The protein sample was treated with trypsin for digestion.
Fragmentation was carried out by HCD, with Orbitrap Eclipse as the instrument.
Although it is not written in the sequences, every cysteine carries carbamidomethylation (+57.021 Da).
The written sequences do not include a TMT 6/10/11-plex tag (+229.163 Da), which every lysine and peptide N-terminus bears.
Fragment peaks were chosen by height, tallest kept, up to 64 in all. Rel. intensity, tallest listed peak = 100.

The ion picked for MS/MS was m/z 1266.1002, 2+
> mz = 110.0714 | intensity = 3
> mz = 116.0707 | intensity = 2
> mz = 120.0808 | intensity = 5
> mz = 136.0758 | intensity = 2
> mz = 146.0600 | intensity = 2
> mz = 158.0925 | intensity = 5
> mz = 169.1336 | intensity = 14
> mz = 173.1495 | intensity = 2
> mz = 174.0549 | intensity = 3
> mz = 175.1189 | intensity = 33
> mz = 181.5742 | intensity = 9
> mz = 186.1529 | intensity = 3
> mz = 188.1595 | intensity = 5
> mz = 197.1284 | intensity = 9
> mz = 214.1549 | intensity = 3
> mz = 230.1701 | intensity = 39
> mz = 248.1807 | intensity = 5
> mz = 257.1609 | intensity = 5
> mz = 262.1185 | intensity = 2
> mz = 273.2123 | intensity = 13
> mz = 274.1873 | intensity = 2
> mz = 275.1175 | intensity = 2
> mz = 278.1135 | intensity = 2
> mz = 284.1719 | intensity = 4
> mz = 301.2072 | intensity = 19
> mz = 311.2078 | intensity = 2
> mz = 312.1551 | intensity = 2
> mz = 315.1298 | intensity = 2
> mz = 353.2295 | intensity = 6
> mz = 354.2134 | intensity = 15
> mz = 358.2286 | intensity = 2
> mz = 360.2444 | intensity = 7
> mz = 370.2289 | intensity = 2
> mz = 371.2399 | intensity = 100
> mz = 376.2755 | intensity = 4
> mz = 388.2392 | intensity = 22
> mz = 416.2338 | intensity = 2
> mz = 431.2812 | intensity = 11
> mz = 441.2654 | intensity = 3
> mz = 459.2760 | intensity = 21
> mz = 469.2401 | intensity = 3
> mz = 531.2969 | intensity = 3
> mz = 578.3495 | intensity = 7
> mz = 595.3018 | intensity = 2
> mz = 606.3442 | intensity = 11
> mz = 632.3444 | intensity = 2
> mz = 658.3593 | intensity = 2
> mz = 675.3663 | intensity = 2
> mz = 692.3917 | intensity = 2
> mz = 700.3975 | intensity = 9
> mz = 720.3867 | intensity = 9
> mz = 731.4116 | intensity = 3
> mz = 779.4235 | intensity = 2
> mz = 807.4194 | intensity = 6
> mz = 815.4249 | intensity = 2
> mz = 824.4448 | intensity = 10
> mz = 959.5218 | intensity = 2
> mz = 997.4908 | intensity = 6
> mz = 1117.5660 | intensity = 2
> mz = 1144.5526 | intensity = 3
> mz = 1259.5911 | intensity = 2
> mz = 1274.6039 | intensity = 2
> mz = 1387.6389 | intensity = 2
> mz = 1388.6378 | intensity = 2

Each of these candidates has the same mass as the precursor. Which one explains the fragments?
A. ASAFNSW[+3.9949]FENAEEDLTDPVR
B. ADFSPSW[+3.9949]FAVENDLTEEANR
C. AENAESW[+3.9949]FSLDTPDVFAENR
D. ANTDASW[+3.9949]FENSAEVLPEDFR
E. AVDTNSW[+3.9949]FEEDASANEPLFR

Candidate A: ASAFNSW[+3.9949]FENAEEDLTDPVR. Matching the b and y ions to the spectrum gives 14 for A, 3 for B, 2 for C, 2 for D and 2 for E.

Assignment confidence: good
Fragment matches:
371.2399  y3
230.1701  cleaved tag
175.1189  y1
388.2392  b2
459.2760  b3
301.2072  b1
354.2134  y3-NH3
169.1336  internal PV-CO
273.2123  a1
431.2812  a3
606.3442  b4
700.3975  y6
720.3867  b5
197.1284  internal PV
360.2444  a2
578.3495  a4
807.4194  b6
997.4908  b7
353.2295  y3-H2O
257.1609  y2-NH3
120.0808  F immonium
158.0925  y1-NH3
469.2401  y4-NH3
1144.5526  b8
441.2654  b3-H2O
1388.6378  b10 isotope
692.3917  a5
262.1185  internal FN
779.4235  a6
815.4249  y7
315.1298  internal ENA
278.1135  internal SW[+3.9949]
1387.6389  b10
370.2289  b2-H2O
312.1551  internal DPV
274.1873  y2